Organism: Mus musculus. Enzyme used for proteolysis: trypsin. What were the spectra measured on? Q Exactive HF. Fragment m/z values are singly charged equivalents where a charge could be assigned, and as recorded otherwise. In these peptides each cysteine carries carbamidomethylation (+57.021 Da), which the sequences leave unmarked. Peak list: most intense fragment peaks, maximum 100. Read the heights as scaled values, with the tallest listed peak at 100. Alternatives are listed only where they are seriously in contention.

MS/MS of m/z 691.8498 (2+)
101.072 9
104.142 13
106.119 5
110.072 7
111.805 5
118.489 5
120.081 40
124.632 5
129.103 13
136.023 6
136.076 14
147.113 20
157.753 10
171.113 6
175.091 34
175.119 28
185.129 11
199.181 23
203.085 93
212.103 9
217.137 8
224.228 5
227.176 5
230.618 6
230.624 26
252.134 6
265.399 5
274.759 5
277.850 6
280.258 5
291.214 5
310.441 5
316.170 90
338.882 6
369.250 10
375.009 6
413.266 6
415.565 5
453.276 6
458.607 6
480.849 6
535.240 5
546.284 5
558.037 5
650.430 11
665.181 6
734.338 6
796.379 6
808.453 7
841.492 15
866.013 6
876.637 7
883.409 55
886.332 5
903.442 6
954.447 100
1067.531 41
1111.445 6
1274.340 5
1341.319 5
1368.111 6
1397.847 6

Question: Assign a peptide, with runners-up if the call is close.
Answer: {"MALLASNSCFIR": "99%"}

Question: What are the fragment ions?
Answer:
ion	m/z
imm F	120.08
a2	175.09
y1	175.12
int AL	185.13
int LL-CO	199.18
b2	203.09
int LL	227.18
b3	316.17
int ALLA	369.25
y6	796.38
y7	883.41
y8	954.45
y9	1067.53

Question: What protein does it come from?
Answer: Protein FRG1 (Frg1, P97376), residues 147 to 158.

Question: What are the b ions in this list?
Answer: b2 and b3.

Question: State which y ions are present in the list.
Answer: y1, y6, y7, y8 and y9.

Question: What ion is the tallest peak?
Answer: m/z 954.447 is due to y8, that is, the last 8 residues (ASNSCFIR), charge 1+.